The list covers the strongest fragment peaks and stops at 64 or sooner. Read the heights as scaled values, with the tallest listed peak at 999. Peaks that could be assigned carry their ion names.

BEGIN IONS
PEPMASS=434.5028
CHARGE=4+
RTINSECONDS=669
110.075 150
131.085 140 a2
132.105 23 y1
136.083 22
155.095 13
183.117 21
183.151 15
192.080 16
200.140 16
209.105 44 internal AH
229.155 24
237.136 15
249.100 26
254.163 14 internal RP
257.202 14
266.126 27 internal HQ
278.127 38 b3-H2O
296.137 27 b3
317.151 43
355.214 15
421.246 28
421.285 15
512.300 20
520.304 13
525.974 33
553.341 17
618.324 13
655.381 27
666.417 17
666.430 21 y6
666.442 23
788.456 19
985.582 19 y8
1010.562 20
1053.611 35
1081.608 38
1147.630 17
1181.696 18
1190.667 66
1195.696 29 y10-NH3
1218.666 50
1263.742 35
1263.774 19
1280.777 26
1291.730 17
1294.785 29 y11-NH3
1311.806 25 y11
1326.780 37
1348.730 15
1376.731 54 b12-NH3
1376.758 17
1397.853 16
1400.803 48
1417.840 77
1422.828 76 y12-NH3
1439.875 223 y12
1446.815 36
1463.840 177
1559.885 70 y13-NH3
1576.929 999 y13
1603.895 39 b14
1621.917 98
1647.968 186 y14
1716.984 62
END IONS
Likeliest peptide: SAHQVARYRPRAPII (0.99)
Modified residues: none
Theoretical neutral mass: 1733.9802 Da
Taxon: Homo sapiens
Measured neutral mass: 1733.982 Da
Residues the ladder does not order: V5-R7, Y8-R9, P10-I14

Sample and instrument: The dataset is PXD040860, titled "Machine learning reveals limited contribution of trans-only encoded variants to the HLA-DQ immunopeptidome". Organism of origin: Homo sapiens. Experimental condition: run type: fraction series; strain: IHW09100; material: HLA-homozygous B lymphoblastoid cells; medium: RPMI with 15% fetal bovine serum and sodium pyruvate; extract: HLA-DQ-bound peptides (SPVL3 antibody affinity eluate); fraction: RP-HPLC fraction 19. Prep note: protease digestion skipped. Instrument used: TripleTOF 5600.